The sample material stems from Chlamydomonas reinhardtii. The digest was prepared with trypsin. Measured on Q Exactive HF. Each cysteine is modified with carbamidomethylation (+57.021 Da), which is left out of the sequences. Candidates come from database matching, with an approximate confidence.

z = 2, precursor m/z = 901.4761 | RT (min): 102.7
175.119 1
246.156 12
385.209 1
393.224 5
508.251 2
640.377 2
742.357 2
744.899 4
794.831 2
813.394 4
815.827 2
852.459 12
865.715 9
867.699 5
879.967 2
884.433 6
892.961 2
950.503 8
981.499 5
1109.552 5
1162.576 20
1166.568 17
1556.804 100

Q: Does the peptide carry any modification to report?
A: Nope.

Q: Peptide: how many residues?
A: 16 residues in total.

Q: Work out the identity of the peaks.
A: 1556.804 -> b14, 1162.576 -> y10, 852.459 -> b8, 246.156 -> y2, 950.503 -> y8, 981.499 -> b9, 744.899 -> y13^2, 508.251 -> y4, 892.961 -> prec-NH3^2, 640.377 -> b6, 175.119 -> y1, 385.209 -> b4

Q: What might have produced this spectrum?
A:
#1 ALEAVRPDELVTFDAR [firm, 99%]